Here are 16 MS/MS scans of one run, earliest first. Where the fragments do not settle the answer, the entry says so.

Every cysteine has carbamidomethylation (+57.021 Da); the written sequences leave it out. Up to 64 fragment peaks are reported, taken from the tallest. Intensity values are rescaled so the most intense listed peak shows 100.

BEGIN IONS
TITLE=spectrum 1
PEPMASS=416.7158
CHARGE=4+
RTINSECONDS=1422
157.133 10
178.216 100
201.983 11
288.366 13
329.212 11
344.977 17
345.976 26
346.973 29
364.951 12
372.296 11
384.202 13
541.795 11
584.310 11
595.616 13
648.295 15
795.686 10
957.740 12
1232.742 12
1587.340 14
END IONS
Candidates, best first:
- VFSKFSNSNRHNAR	0.55
Peaks accounted for:
m/z 384.202: y6++
m/z 584.310: b10++

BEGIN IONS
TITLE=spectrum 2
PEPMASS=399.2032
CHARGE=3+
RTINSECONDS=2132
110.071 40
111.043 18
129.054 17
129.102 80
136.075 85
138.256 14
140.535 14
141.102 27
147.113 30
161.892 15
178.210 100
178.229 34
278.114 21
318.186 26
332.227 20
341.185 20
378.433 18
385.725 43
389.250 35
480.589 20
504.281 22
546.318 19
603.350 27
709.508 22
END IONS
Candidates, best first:
- YNSEVVDK[+114.0429]K	0.90
Calculated monoisotopic mass: 1194.5881 Da
Precursor error: -0.2 ppm
Intensity explained: 39%
Bonds covered: 5 of 8
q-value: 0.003
Peaks accounted for:
m/z 129.102: y1-H2O
m/z 136.075: Imm-Y
m/z 147.113: y1
m/z 278.114: b2
m/z 389.250: y2
m/z 504.281: y3
m/z 603.350: y4

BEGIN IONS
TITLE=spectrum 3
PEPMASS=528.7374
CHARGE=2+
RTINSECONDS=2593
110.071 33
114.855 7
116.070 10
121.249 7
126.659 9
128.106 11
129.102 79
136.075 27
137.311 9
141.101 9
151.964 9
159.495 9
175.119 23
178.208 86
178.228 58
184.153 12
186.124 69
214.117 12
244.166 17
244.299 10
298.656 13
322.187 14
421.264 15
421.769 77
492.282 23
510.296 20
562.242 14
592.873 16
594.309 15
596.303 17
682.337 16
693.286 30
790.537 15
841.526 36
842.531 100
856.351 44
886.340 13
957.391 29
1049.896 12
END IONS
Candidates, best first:
- VTYMEEER	0.95
Calculated monoisotopic mass: 1055.4594 Da
Precursor error: +0.8 ppm
Intensity explained: 16%
Bonds covered: 5 of 7
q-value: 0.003
Peaks accounted for:
m/z 136.075: Imm-Y
m/z 175.119: y1
m/z 562.242: y4
m/z 693.286: y5
m/z 856.351: y6
m/z 957.391: y7

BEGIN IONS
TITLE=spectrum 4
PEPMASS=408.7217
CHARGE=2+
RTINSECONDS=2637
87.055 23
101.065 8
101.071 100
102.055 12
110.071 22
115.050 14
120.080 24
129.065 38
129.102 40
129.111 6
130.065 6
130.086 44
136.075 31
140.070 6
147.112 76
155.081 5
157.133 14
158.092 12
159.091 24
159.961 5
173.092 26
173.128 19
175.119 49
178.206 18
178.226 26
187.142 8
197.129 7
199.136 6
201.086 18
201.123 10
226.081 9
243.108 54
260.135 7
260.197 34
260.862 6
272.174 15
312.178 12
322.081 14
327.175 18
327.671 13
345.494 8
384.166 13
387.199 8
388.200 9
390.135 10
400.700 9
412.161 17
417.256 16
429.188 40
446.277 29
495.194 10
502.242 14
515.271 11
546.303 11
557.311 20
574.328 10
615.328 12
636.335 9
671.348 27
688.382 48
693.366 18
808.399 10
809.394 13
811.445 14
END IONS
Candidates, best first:
- GANQWIK	0.80
Peaks accounted for:
m/z 87.055: Imm-N
m/z 101.071: a2
m/z 129.065: b2
m/z 129.102: y1-H2O
m/z 130.086: y1-NH3
m/z 147.112: y1
m/z 159.091: Imm-W
m/z 226.081: b3-NH3
m/z 243.108: b3
m/z 260.197: y2
m/z 429.188: int(NQW)
m/z 446.277: y3
m/z 557.311: y4-NH3
m/z 574.328: y4
m/z 671.348: y5-NH3
m/z 688.382: y5

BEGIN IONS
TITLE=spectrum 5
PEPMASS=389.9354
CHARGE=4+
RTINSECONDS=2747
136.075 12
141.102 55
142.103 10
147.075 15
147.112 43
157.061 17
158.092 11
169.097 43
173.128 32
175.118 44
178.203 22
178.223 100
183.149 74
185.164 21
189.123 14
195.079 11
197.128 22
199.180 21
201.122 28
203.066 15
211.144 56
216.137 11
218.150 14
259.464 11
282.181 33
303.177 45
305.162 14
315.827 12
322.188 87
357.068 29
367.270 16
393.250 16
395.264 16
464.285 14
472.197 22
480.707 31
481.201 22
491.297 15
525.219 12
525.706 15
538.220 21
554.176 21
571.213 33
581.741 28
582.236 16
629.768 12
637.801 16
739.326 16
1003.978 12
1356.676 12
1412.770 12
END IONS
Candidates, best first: no confident match

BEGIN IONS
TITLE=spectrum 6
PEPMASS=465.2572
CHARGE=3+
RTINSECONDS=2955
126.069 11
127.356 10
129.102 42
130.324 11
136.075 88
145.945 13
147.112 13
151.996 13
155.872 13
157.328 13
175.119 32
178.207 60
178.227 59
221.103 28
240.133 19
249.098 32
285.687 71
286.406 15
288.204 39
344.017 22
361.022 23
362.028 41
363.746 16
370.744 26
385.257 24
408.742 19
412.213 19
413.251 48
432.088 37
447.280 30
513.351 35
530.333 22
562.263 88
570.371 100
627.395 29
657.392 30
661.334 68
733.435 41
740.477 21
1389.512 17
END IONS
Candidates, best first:
- REFEVYGPIKR	0.90
Calculated monoisotopic mass: 1392.7514 Da
Precursor error: -1.2 ppm
Intensity explained: 39%
Bonds covered: 5 of 10
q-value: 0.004
Peaks accounted for:
m/z 136.075: Imm-Y
m/z 175.119: y1
m/z 285.687: y5++
m/z 513.351: y4
m/z 562.263: b4
m/z 570.371: y5
m/z 661.334: b5
m/z 733.435: y6

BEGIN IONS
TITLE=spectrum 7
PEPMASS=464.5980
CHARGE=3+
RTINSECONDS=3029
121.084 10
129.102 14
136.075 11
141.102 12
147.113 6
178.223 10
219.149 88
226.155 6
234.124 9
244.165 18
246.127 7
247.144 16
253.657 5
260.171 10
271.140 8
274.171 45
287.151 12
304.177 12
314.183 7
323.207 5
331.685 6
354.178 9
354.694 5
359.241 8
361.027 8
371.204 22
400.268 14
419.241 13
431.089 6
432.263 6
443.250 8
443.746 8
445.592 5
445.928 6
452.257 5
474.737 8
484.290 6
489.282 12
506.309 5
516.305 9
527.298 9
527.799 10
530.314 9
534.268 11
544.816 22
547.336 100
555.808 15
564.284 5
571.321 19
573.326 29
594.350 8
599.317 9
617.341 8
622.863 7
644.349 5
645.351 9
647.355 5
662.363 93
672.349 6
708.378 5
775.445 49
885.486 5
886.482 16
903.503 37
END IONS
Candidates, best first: no confident match

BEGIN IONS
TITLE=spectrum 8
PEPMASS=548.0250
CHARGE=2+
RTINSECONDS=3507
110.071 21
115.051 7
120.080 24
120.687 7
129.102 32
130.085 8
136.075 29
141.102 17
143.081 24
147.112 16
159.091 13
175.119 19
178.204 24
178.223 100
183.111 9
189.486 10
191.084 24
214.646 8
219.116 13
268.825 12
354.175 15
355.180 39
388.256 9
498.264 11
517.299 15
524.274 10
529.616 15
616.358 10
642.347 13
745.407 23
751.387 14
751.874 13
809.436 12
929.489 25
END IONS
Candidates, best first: unidentified

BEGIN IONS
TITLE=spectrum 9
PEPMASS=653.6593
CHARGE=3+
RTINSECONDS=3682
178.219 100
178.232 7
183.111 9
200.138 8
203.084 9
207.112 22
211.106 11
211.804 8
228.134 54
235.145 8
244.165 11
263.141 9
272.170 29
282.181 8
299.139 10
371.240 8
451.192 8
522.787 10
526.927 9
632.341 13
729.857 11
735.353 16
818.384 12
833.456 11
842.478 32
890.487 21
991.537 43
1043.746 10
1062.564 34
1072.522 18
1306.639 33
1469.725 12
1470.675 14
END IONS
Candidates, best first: no confident match

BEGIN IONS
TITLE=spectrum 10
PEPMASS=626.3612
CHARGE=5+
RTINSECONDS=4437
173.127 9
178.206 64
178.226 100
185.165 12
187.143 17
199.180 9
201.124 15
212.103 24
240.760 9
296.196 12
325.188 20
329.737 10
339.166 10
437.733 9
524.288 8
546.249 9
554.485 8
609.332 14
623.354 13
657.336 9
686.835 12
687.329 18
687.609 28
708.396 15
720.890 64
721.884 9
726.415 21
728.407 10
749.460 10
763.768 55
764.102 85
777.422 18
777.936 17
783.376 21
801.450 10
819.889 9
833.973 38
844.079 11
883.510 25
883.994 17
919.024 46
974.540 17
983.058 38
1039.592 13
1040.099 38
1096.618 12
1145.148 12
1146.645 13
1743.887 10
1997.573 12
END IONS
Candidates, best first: no reliable match

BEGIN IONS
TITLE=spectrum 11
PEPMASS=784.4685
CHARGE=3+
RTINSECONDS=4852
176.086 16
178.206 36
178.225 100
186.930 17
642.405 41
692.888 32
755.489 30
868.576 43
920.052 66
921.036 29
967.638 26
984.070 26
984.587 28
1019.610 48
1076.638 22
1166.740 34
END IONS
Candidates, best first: no peptide assigned

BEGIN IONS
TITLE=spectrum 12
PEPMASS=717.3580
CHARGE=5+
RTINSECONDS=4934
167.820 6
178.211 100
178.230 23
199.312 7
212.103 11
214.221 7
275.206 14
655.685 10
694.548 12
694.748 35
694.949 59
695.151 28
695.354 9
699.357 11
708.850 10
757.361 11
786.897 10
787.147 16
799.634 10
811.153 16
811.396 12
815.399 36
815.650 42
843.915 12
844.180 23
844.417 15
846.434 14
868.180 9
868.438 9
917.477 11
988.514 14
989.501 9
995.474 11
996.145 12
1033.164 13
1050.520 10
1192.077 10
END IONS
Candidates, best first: unidentified

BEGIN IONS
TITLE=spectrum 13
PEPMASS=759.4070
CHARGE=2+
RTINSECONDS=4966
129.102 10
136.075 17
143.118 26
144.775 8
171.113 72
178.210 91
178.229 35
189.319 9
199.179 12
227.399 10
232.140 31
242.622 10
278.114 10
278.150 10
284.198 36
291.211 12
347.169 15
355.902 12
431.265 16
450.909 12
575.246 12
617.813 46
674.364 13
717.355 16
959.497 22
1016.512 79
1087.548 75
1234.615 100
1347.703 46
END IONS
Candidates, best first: unknown

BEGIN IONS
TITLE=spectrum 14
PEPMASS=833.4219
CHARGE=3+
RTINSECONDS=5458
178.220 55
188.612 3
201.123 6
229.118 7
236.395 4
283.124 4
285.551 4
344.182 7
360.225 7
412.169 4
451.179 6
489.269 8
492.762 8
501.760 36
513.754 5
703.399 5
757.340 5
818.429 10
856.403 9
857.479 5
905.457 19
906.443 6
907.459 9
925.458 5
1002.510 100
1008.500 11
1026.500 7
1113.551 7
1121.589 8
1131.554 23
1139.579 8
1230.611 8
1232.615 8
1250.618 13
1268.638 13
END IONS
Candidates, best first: none found

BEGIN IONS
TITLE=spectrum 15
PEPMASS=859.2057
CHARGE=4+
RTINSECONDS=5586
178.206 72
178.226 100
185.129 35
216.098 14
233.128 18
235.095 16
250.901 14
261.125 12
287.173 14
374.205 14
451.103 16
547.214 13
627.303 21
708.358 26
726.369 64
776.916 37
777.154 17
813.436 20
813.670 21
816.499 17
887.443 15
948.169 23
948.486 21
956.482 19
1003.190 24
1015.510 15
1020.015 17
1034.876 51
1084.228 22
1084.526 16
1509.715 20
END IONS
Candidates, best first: unidentified

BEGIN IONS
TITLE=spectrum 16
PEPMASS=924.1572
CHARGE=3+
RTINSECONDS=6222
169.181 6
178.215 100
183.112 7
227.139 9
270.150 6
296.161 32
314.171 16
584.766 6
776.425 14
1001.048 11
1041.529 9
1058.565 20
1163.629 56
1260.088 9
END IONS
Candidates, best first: unknown

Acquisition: Biological source: Homo sapiens. Sample conditions: strain: HEK293T; material: cells; genotype: mysterin RZ finger mutant (H4509A) overexpression; extract: K-ε-GG ubiquitin remnant peptide enrichment. Digestion protease: trypsin. Measured on Orbitrap Fusion Lumos (HCD).